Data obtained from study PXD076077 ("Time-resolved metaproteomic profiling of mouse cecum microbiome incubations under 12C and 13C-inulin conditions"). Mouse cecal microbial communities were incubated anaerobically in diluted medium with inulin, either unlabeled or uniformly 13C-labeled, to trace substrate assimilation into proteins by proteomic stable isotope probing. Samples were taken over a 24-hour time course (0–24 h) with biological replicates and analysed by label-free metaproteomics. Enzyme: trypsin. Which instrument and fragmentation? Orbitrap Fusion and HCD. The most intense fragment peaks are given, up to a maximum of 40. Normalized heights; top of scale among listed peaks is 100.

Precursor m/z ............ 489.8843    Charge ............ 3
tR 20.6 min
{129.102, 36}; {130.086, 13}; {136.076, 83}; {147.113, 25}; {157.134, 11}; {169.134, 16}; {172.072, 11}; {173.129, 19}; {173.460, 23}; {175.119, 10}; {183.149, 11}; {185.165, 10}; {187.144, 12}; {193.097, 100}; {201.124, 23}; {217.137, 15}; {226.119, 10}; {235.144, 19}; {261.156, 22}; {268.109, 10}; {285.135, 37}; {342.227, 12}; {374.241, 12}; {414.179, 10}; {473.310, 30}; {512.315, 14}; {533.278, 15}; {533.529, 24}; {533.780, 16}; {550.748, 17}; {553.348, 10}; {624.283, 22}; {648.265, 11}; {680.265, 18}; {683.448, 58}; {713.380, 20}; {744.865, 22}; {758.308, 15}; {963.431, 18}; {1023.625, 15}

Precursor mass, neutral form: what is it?
1466.631 Da, the result of (m/z minus 1.00728) times 3.

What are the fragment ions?
y1 +K (147.113) | y2 +N (261.156) | y3 +I (374.241) | y8 (963.431) | y9²⁺ +H (550.748) | y10²⁺ +F (624.283) | y1-H2O (129.102) | y1-NH3 (130.086) | a2 (193.097) | internal FHE (414.179) | immonium Y (136.076)

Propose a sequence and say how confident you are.
GYFHETDEDINK
Chance of being right: 0.99

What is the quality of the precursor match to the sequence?
Computed m/z 489.8844, giving -0.2 ppm error.